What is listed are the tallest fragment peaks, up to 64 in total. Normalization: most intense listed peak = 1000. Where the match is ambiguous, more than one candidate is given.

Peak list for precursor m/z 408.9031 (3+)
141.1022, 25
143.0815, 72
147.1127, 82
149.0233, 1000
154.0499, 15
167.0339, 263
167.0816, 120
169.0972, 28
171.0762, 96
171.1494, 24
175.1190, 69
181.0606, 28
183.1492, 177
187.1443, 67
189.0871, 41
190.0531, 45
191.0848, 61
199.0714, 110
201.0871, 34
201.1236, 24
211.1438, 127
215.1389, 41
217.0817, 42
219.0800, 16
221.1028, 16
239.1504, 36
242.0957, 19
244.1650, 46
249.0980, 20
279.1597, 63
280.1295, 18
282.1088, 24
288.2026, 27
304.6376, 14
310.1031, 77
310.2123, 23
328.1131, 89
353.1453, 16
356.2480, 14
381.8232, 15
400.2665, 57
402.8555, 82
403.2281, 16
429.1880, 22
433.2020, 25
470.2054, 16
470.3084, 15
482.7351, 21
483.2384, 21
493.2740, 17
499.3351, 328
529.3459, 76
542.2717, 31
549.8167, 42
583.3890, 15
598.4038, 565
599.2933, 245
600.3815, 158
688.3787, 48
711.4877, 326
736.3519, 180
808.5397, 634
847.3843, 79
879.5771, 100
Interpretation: ESEAPLVVRPK
Match confidence: 99%
PTMs: none
Elemental formula: C54H93N15O17
Error: +0.1 ppm
Explained intensity: 40%
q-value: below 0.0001
Precursor neutral mass: 1223.687 Da
Order not fixed by the main ion series: E1-S2
Ions assigned:
141.1022, 25 = unassigned
143.0815, 72 = unassigned
147.1127, 82 = y1
149.0233, 1000 = unassigned
154.0499, 15 = unassigned
167.0339, 263 = unassigned
167.0816, 120 = unassigned
169.0972, 28 = unassigned
171.0762, 96 = unassigned
171.1494, 24 = unassigned
175.1190, 69 = unassigned
181.0606, 28 = unassigned
183.1492, 177 = unassigned
187.1443, 67 = unassigned
189.0871, 41 = a2
190.0531, 45 = unassigned
191.0848, 61 = unassigned
199.0714, 110 = b2-18
201.0871, 34 = unassigned
201.1236, 24 = unassigned
211.1438, 127 = unassigned
215.1389, 41 = unassigned
217.0817, 42 = b2
219.0800, 16 = unassigned
221.1028, 16 = unassigned
239.1504, 36 = unassigned
242.0957, 19 = unassigned
244.1650, 46 = y2
249.0980, 20 = unassigned
279.1597, 63 = unassigned
280.1295, 18 = unassigned
282.1088, 24 = unassigned
288.2026, 27 = unassigned
304.6376, 14 = unassigned
310.1031, 77 = unassigned
310.2123, 23 = int PLV
328.1131, 89 = b3-18
353.1453, 16 = unassigned
356.2480, 14 = y6^2
381.8232, 15 = unassigned
400.2665, 57 = y3
402.8555, 82 = unassigned
403.2281, 16 = parent-17^3
429.1880, 22 = unassigned
433.2020, 25 = unassigned
470.2054, 16 = unassigned
470.3084, 15 = unassigned
482.7351, 21 = unassigned
483.2384, 21 = unassigned
493.2740, 17 = unassigned
499.3351, 328 = y4
529.3459, 76 = unassigned
542.2717, 31 = unassigned
549.8167, 42 = unassigned
583.3890, 15 = unassigned
598.4038, 565 = y5
599.2933, 245 = unassigned
600.3815, 158 = unassigned
688.3787, 48 = unassigned
711.4877, 326 = y6
736.3519, 180 = unassigned
808.5397, 634 = y7
847.3843, 79 = unassigned
879.5771, 100 = y8

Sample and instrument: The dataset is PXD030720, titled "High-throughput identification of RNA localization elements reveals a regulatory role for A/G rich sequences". Origin (species): Mus musculus. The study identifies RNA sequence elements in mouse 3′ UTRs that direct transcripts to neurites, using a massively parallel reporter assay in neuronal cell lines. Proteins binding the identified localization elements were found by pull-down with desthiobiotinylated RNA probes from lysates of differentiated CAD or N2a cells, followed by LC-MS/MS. Enzymatic digestion was performed using trypsin. Data acquired on Q Exactive HF. Peaks come from MaxQuant's processed lists, in which most multiply charged fragments are given as 1+.